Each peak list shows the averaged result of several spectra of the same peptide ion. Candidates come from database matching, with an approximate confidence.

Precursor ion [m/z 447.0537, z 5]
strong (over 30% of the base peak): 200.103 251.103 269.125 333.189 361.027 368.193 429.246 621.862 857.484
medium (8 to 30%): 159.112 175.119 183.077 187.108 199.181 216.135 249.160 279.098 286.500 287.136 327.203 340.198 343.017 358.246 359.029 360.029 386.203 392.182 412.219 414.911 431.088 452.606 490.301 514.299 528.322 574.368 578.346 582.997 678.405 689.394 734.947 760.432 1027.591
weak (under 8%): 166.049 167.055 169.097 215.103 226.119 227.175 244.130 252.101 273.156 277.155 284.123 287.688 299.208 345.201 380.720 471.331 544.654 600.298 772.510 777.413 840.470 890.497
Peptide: AQSVVDYLISKGIPADKISAR (confidence 99%)
Formula: C99H167N27O31 | Calculated mass: 2230.2321 Da | Share of listed intensity explained: 78% | Source protein: Outer membrane protein A (ompA, P0A910) | Residues whose order the peaks leave open: A1-Q2, G12-I13, K17-I18, S19-A20
Peak assignments: 159.112 (internal-SV-CO) | 169.097 (internal-PA) | 175.119 (y1) | 183.077 (b2-NH3) | 187.108 (internal-SV) | 199.181 (internal-LI-CO) | 200.103 (b2) | 215.103 (internal-VD) | 216.135 (internal-SK) | 227.175 (internal-LI) | 244.130 (internal-DK) | 249.160 (internal-YL-CO) | 251.103 (internal-DY-CO) | 252.101 (internal-DY-CO isotope) | 269.125 (b3-H2O) | 273.156 (internal-SKG) | 277.155 (internal-YL) | 279.098 (internal-DY) | 284.123 (internal-PAD) | 286.500 (y8 3+) | 287.136 (b3) | 287.688 (y5 2+) | 299.208 (internal-KGI) | 333.189 (y3) | 345.201 (y6 2+) | 368.193 (b4-H2O) | 380.720 (y7 2+) | 386.203 (b4) | 392.182 (internal-DYL) | 412.219 (internal-PADK) | 414.911 (y12 3+) | 429.246 (y8 2+) | 452.606 (y13 3+) | 490.301 (y14 3+) | 514.299 (y10 2+) | 544.654 (y15 3+) | 574.368 (y5) | 578.346 (y11 2+) | 582.997 (y16 3+) | 600.298 (b6) | 621.862 (y12 2+) | 678.405 (y13 2+) | 689.394 (y6) | 734.947 (y14 2+) | 760.432 (y7) | 857.484 (y8) | 1027.591 (y10)

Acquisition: Source species: Escherichia coli. The technique used to fragment the peptides was HCD.